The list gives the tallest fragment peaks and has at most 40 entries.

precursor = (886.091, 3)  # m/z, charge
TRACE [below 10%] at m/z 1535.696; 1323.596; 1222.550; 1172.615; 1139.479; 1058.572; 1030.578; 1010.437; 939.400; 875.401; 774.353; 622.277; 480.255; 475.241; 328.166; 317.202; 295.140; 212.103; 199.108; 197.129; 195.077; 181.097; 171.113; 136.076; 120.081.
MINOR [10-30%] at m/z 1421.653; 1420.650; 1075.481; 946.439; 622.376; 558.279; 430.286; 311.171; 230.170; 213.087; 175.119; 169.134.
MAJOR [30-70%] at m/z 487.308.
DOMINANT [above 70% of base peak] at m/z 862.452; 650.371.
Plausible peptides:
1. (tmt)-SLGYPDPVNPTFEATTDM(ox)YHR (almost certain, 99%)
Formula: C115[13C]4H175N28[15N]O38S; Monoisotopic mass: 2655.2478 Da; Share of listed intensity explained: 96%; Measured neutral mass: 2655.251 Da
Interpreted peaks: 120.081 (imm. F), 136.076 (imm. Y), 169.134 (internal PV-CO), 171.113 (internal LG), 175.119 (y1), 181.097 (internal PT-H2O), 197.129 (internal PV), 199.108 (internal PT), 212.103 (internal NP), 213.087 (internal PD), 230.170 (whole tag), 311.171 (internal PVN), 317.202 (b1), 430.286 (b2), 475.241 (y3), 487.308 (b3), 558.279 (y4-CH4SO), 622.277 (y4), 622.376 (a4), 650.371 (b4), 774.353 (y6-CH4SO), 862.452 (b6), 875.401 (y7-CH4SO), 939.400 (y7), 946.439 (y8-CH4SO), 1010.437 (y8), 1030.578 (a8), 1058.572 (b8), 1075.481 (y9-CH4SO), 1139.479 (y9), 1172.615 (b9), 1222.550 (y10-CH4SO), 1323.596 (y11-CH4SO), 1420.650 (y12-CH4SO), 1421.653 (y12-CH4SO iso1)

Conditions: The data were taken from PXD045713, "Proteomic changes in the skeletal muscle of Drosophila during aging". The origin of the sample is Drosophila melanogaster. Recorded for this sample: run type: fraction series; strain: w1118; material: thorax (skeletal muscle), male; mixed conditions: age 1 week and 8 weeks; fraction: 14. Cleavage enzyme: trypsin. Instrument: Orbitrap Fusion (fragmentation by HCD).